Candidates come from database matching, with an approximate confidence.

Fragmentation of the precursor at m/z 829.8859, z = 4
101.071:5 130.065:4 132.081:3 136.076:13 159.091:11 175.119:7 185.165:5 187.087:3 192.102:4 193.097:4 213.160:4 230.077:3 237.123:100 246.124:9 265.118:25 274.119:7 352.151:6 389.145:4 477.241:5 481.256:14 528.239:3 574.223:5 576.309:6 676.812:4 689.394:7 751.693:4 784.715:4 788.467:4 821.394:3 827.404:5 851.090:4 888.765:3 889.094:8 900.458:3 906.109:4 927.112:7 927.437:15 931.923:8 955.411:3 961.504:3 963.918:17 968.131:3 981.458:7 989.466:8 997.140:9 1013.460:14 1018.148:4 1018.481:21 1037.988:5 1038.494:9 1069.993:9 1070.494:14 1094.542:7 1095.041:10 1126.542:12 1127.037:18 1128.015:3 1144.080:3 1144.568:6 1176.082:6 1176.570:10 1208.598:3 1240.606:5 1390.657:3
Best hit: TYSWDNAQVLLVGNKC[Carbamidomethyl]DM[Oxidation]EDERVVSSER
Confidence: highly likely, 90%
Modifications: carbamidomethylation on C16 and oxidation on M18
Calculated monoisotopic mass: 3315.5136 Da
Explained intensity: 66%
Bonds covered: 12 of 27
Source protein: Ras-related protein Rab-3A (Rab3a, P63011)
Protein's organism: Mus musculus
Neutral mass: 3315.514 Da
Residues whose order the peaks leave open: T1-Y2, N6-Q8, G13-D17, M18-D20, E21-E27
Peak labels: 175.119 = y1+; 961.504 = y8+; 481.256 = y8++; 676.812 = y11++; 963.918 = y16++; 1013.460 = y17++; 1069.993 = y18++; 1126.542 = y19++; 1176.082 = y20++; 888.765 = y23+++; 927.112 = y24+++; 1018.148 = y26+++; 265.118 = b2+; 352.151 = b3+; 931.923 = y16-CH4SO++; 955.411 = y16-NH3++; 981.458 = y17-CH4SO++; 1094.542 = y19-CH4SO++; 1144.080 = y20-CH4SO++; 237.123 = a2+; 230.077 = internal DN; 246.124 = internal SW-CO; 274.119 = internal SW; 389.145 = internal SWD; 101.071 = immonium Q; 136.076 = immonium Y; 159.091 = immonium W; 889.094 = y23+++ isotope; 1070.494 = y18++ isotope; 1095.041 = y19-CH4SO++ isotope; 1127.037 = y19++ isotope
Looks chimeric with: VLEDSDLKKSDIDEIVLVGGSTR, 3+, precursor 830.11. Ions: 213.160 = b2+; 477.241 = y5+; 576.309 = y6+; 689.394 = y7+; 788.467 = y8+

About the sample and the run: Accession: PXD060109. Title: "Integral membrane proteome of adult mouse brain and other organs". The sample originates from Mus musculus. Sample conditions: genotype: wild type; material: forebrain; extract: integral membrane fraction (carbonate-extracted); time: adult. Digested with trypsin.